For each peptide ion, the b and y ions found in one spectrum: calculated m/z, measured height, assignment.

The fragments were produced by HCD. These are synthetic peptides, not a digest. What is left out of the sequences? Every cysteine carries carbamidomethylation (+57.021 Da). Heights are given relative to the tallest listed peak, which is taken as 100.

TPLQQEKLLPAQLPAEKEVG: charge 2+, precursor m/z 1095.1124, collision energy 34
(199.1077 19) = b_2; (312.1918 21) = b_3; (432.2453 42) = y_4; (440.2504 43) = b_4; (561.2878 16) = y_5;
(568.3090 39) = b_5; (626.3508 10) = y_12++; (674.3852 9) = b_12++; (697.3515 38) = b_6; (729.3777 100) = y_7;
(730.9272 6) = b_13++; (825.4465 28) = b_7; (842.4618 14) = y_8; (938.5306 63) = b_8; (1008.0622 21) = b_18++;
(1044.5886 4) = y_19++; (1051.6146 90) = b_9; (1057.5964 8) = b_19++; (1138.6102 58) = y_11; (1148.6674 6) = b_10;
(1219.7045 7) = b_11; (1251.6943 13) = y_12; (1347.7631 20) = b_12; (1364.7784 5) = y_13; (1460.8472 25) = b_13;
(1492.8734 9) = y_14; (1621.9159 6) = y_15; (1757.9796 4) = b_16

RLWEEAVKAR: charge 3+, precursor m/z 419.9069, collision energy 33
(175.1190 32) = y_1; (187.6292 5) = y_3++; (228.6395 2) = b_3++; (237.1634 10) = y_4++; (246.1561 35) = y_2;
(270.1924 15) = b_2; (272.6819 10) = y_5++; (293.1608 1) = b_4++; (337.2032 3) = y_6++; (357.6821 2) = b_5++;
(374.2510 100) = y_3; (401.7245 1) = y_7++; (456.2718 42) = b_3; (473.3195 58) = y_4; (544.3566 47) = y_5;
(551.3062 2) = y_9++; (585.3143 73) = b_4; (673.3992 21) = y_6; (714.3569 65) = b_5; (785.3940 32) = b_6;
(802.4418 6) = y_7; (884.4625 2) = b_7; (988.5211 2) = y_8

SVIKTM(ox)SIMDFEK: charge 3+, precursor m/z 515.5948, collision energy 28
(147.1128 8) = y_1; (187.1077 21) = b_2; (276.1554 3) = y_2; (423.2238 9) = y_3; (538.2507 6) = y_4;
(623.2963 19) = y_10++; (669.2913 27) = y_5; (676.3698 2) = b_6; (679.8384 100) = y_11++; (729.3726 4) = y_12++;
(763.4019 5) = b_7; (782.3753 3) = y_6; (869.4073 4) = y_7; (1016.4427 2) = y_8; (1117.4904 12) = y_9